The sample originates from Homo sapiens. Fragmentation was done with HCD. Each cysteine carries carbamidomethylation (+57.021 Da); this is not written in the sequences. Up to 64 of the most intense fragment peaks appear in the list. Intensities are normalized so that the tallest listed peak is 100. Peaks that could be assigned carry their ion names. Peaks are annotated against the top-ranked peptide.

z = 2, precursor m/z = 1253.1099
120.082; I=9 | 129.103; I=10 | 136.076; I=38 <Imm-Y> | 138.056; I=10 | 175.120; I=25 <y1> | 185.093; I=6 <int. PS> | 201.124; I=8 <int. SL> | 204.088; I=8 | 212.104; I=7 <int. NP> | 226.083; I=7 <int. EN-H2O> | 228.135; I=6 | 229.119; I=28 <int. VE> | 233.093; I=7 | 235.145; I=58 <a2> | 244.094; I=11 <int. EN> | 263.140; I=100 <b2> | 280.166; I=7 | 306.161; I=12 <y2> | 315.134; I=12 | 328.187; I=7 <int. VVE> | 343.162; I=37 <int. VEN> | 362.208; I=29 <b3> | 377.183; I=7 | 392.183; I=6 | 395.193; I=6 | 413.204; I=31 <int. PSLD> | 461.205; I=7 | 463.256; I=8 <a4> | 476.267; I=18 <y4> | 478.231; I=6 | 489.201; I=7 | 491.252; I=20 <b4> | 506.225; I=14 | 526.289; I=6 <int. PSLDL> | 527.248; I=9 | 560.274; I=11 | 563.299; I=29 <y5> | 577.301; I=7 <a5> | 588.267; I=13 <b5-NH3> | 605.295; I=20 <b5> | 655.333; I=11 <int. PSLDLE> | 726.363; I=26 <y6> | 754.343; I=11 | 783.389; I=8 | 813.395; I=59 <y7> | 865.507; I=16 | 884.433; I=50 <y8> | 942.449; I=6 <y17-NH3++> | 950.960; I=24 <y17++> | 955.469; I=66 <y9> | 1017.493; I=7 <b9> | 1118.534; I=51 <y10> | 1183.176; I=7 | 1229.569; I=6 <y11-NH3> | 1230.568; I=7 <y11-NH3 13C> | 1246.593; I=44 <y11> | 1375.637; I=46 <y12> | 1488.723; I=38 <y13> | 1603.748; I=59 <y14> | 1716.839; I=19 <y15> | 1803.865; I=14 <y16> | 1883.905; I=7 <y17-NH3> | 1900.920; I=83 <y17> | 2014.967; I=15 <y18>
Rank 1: YVVENPSLDLEQYAASYSGLMR
Conf.: high, 90%
Other contenders: n/a
Modifications: none; Elemental formula: C111H169N27O37S; Share of listed intensity explained: 86%; Bond coverage: 19 of 21; Taxon: Homo sapiens; Observed mass: 2504.205 Da; Order taken from the database: Y1-V2, G19-L20